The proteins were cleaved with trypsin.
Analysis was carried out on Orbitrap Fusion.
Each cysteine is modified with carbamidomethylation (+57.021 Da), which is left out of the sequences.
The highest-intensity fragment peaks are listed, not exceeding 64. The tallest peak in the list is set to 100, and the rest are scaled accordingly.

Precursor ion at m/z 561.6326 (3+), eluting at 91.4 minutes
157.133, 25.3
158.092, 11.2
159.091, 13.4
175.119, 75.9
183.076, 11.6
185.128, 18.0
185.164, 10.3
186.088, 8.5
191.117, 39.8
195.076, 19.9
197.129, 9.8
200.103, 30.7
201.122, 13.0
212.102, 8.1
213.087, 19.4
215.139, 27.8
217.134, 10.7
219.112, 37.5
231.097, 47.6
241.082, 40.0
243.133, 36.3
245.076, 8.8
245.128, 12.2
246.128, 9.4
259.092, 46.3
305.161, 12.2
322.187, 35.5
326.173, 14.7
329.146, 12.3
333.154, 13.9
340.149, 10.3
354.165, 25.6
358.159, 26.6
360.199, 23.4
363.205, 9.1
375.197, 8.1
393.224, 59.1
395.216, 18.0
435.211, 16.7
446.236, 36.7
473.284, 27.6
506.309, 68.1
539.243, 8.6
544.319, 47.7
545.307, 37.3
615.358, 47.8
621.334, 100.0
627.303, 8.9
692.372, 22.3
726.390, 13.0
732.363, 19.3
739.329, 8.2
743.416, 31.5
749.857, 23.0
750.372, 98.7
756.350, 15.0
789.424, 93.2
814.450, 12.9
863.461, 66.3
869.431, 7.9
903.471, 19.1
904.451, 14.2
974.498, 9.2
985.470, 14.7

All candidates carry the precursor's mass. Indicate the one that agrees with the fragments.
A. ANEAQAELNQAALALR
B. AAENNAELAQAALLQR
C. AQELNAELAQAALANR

Which one? C, AQELNAELAQAALANR. Count the b and y ions that match: 2 for A, 1 for B and 13 for C.

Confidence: firm, 99%
Labelled peaks: 175.119: y1 +R; 360.199: y3 +AN; 473.284: y4 +L; 544.319: y5 +A; 615.358: y6 +A; 743.416: y7 +Q; 814.450: y8 +A; 621.334: y12++; 200.103: b2 +AQ; 329.146: b3 +E; 627.303: b6 +LNA; 756.350: b7 +E; 869.431: b8 +L; 158.092: y1-NH3; 726.390: y7-NH3; 183.076: b2-NH3; 539.243: b5-NH3; 739.329: b7-NH3
Likely interfering peptide: FANPFVAAER/2 at m/z 561.29, with 219.112: b2; 333.154: b3; 375.197: y3; 446.236: y4; 545.307: y5; 692.372: y6; 789.424: y7; 903.471: y8; 974.498: y9